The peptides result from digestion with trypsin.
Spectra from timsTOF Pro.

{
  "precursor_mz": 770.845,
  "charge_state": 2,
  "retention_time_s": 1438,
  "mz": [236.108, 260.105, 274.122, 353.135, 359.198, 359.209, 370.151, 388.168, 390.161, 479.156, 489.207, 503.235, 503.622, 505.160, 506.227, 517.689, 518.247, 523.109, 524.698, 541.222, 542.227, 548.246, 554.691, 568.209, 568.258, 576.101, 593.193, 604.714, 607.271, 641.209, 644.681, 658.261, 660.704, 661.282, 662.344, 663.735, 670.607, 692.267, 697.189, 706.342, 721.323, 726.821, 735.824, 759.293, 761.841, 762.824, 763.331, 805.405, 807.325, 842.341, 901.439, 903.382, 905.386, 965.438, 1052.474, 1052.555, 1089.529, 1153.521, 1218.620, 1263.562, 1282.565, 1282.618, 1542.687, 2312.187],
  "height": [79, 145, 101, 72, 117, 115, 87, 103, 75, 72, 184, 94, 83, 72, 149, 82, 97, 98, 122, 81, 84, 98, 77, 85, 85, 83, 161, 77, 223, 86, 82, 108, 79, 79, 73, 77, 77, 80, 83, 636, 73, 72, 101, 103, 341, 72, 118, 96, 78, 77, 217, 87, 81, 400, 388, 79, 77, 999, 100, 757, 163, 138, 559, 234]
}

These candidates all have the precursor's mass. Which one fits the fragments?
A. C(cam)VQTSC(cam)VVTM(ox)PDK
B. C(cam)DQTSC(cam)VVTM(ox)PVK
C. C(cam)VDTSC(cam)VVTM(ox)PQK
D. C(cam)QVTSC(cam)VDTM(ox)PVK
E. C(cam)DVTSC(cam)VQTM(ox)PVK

Answer: A, C(cam)VQTSC(cam)VVTM(ox)PDK. Matches among the b and y ions: 10 for A, 0 for B, 1 for C, 7 for D and 0 for E.

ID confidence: 0.99
Annotation:
m/z 260.105: b2
m/z 370.151: b3-H2O
m/z 388.168: b3
m/z 489.207: b4
m/z 506.227: y4
m/z 568.258: y10-H2O++
m/z 607.271: y5
m/z 706.342: y6
m/z 761.841: p-H2O++
m/z 805.405: y7
m/z 901.439: y8-CH4SO
m/z 965.438: y8
m/z 1052.474: y9
m/z 1153.521: y10
m/z 1263.562: y11-H2O